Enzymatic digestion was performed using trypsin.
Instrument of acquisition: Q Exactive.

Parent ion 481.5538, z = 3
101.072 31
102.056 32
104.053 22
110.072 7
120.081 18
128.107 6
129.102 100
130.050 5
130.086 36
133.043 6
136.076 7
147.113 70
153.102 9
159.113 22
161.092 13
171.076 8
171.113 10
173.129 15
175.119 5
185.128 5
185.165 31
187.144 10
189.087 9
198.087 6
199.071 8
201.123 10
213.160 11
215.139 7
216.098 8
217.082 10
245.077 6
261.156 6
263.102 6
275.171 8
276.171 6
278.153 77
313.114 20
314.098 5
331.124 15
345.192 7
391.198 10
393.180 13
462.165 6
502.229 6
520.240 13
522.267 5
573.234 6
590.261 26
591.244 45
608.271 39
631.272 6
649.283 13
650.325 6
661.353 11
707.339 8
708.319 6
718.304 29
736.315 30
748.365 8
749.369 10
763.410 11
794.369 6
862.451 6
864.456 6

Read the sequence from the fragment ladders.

Since the precursor at m/z 481.5538 has charge 3+, its neutral mass is 1441.640 Da.

y series, C-terminal end first, starting from the mass of water plus a proton (19.018):
y1 147.113: +128.095 = K
y2 278.153: +131.040 = M
y3 393.180: +115.027 = D
y5 608.271: +215.091 = a gap that may be N + T, or Q + S (this step gives no order)
y6 707.339: +99.068 = V
y7 794.369: +87.030 = S
The gap from the last y ion to the whole peptide (MH+) is 648.28, which corresponds to a stretch of undetermined residues

b series | from N-terminus | start H+ (1.007):
b2 276.171: +275.164 = a gap that may be F + K (this step gives no order)
b3 391.198: +115.027 = D
b4 520.240: +129.042 = E
b5 649.283: +129.043 = E
b6 736.315: +87.032 = S

Together the steps give (275.164 Da)DEESV(215.091 Da)DMK, with each open stretch written as its mass.

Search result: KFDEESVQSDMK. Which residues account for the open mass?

Gap 275.164 -> KF (275.163)
Gap 215.091 -> QS (215.091)
Peptide mass: 1441.640 Da (calculated).

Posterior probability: 99%
Marked peaks:
m/z 101.072: immonium Q
m/z 102.056: immonium E
m/z 104.053: immonium M
m/z 120.081: immonium F
m/z 129.102: y1-H2O
m/z 130.086: y1-NH3
m/z 147.113: y1
m/z 189.087: internal ES-CO
m/z 198.087: internal QS-H2O
m/z 199.071: internal ES-H2O
m/z 216.098: internal QS
m/z 217.082: internal ES
m/z 245.077: internal DE
m/z 263.102: internal FD
m/z 276.171: b2
m/z 278.153: y2
m/z 313.114: internal QSD-H2O
m/z 331.124: internal QSD
m/z 391.198: b3
m/z 393.180: y3
m/z 462.165: internal QSDM
m/z 502.229: b4-H2O
m/z 520.240: b4
m/z 590.261: y5-H2O
m/z 591.244: y5-NH3
m/z 608.271: y5
m/z 631.272: b5-H2O
m/z 649.283: b5
m/z 707.339: y6
m/z 708.319: a6
m/z 718.304: b6-H2O
m/z 736.315: b6
m/z 794.369: y7